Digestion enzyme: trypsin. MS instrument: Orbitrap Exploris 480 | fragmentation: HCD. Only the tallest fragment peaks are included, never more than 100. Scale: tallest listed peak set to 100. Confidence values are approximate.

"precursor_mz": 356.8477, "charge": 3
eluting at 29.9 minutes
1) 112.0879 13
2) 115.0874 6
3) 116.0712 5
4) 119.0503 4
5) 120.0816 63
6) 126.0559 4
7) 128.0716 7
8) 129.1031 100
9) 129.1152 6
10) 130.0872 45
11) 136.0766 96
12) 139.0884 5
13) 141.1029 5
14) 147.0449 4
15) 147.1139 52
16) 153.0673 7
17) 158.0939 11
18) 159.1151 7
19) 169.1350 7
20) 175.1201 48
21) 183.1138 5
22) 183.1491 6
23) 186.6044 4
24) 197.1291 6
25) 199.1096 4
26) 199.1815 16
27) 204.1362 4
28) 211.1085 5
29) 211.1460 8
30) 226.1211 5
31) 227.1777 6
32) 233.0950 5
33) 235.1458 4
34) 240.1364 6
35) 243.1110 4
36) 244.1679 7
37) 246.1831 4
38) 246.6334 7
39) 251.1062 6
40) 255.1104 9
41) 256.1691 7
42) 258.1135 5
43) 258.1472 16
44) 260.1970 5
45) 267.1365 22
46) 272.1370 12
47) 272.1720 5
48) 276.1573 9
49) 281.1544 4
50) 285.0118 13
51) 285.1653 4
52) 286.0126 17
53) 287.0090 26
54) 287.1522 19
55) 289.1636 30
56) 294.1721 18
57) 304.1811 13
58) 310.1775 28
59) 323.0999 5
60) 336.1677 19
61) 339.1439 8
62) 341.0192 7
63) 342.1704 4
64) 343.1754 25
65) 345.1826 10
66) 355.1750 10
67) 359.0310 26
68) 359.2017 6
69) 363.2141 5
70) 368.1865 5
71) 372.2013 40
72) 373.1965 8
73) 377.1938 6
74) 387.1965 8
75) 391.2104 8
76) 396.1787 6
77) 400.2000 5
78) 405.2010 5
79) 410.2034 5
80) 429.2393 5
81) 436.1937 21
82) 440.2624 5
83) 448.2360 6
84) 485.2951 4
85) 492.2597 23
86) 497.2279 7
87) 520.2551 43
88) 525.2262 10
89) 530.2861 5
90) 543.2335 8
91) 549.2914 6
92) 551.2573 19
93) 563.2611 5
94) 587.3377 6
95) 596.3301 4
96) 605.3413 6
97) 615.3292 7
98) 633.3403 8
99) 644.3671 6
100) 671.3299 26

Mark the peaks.
Imm-F	120.0816
y1	175.1201
b4	520.2551
y3-CH4SO	372.2013
y2	289.1636
a4	492.2597
b2-NH3	287.1522
b2	304.1811
Imm-R-NH3	112.0879
y2-NH3	272.1370
y1-NH3	158.0939
b3	391.2104
b5	633.3403
b3-H2O	373.1965
b5-H2O	615.3292
y4	549.2914
Imm-R	129.1152
a5	605.3413
a3	363.2141

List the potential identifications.
FRSELM(+15.99)NR
Assignment confidence: 99%

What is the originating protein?
SHSP domain-containing protein (692534, A0A8R2M0T1), residues 45 to 52; it is shared, with other genes numbering 1.

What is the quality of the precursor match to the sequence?
Expected m/z 356.8467; deviation +2.9 ppm.

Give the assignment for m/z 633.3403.
For m/z 633.3403, the assignment is b5: the first 5 residues (FRSEL), charge 1+.

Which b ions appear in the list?
b2, b3, b4 and b5.